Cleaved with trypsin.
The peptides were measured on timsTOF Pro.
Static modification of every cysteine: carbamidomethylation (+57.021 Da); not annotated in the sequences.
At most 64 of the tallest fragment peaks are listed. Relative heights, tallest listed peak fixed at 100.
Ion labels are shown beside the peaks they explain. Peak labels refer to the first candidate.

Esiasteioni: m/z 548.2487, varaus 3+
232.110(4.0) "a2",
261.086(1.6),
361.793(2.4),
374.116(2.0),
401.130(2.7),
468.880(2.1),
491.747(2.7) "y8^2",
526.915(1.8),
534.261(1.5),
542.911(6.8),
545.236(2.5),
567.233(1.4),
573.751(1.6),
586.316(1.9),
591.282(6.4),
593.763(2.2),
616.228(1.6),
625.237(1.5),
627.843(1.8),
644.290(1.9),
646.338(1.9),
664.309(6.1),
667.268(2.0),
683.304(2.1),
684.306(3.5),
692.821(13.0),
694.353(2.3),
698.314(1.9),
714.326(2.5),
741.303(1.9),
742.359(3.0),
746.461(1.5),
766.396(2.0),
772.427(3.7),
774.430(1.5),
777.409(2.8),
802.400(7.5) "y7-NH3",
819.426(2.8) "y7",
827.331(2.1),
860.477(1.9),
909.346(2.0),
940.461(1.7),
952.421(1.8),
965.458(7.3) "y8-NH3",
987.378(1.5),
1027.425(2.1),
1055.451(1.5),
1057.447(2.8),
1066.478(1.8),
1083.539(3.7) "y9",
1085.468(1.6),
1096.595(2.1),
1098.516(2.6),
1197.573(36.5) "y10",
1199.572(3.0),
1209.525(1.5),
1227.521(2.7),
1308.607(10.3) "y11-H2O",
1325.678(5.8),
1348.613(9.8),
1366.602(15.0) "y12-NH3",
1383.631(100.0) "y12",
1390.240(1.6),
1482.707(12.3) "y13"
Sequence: CVGENTYNGYRPGR
P(correct): 90%
PTMs: only the fixed ones
Calculated monoisotopic mass: 1641.7318 Da
Share of listed intensity explained: 58%
Backbone bonds with an ion: 6 of 13
From protein: Putative keratin-associated protein (A0A8K1W198)
Position in protein: 403-416
Order taken from the database: G3-E4, N8-R14